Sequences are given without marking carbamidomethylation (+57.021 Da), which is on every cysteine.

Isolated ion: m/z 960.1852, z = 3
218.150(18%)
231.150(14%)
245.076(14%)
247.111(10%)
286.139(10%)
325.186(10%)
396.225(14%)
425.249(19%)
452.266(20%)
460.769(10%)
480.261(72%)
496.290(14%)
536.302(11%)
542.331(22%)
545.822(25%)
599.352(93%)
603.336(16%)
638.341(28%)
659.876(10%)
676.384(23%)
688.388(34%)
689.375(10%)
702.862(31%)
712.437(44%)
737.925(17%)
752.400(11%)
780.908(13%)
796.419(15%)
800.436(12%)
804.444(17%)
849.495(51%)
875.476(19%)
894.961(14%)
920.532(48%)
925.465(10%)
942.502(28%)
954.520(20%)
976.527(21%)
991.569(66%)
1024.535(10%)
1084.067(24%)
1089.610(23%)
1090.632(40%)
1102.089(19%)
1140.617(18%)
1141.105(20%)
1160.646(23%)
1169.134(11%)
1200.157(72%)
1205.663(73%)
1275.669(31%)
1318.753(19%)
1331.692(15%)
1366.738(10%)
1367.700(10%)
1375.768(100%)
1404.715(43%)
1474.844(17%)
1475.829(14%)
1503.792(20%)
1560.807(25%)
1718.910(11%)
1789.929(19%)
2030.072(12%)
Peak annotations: 218.150 y2, 245.076 internal DE, 286.139 internal EVG, 325.186 internal PNL, 396.225 internal PNLA, 425.249 y8(2+), 452.266 a4, 460.769 y9(2+), 480.261 b4, 496.290 y10(2+), 536.302 b11-18(2+), 542.331 y5, 545.822 y11(2+), 599.352 y6, 603.336 y12(2+), 638.341 b13(2+), 659.876 y13(2+), 676.384 b6, 688.388 y14(2+), 702.862 b14(2+), 712.437 y7, 737.925 y15(2+), 752.400 b15(2+), 780.908 b16(2+), 804.444 b8, 849.495 y8, 875.476 b9, 894.961 b18(2+), 920.532 y9, 954.520 parent-17(3+), 976.527 b10, 991.569 y10, 1084.067 b22(2+), 1089.610 b11, 1090.632 y11, 1102.089 y23(2+), 1140.617 b23(2+), 1160.646 b12, 1200.157 y25(2+), 1205.663 y12, 1275.669 b13, 1318.753 y13, 1366.738 b28(2+), 1375.768 y14, 1404.715 b14, 1474.844 y15, 1503.792 b15, 1560.807 b16, 1718.910 y17, 1789.929 y18, 2030.072 b21
Assignment: KFGFPVGAATLADEVGIDVAAHIGPNLAK
Confidence: firm
Also possible: none found
Elemental formula: C132H208N34O38
Error: -1.8 ppm
Share of listed intensity explained: 89%
Bonds covered: 21 of 28
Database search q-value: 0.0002
Taxon: Psylliodes chrysocephalus
Precursor neutral mass: 2877.534 Da
Order not fixed by the main ion series: K1-F4, P5-V6, G7-A8, P25-L27

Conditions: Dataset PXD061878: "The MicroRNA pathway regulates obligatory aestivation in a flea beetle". Biological source: Psylliodes chrysocephalus. Conditions of this sample: material: whole body, adult females (pool of 4). Proteolytic enzyme: trypsin. For these measurements the instrument was Q Exactive and fragmentation was done by HCD.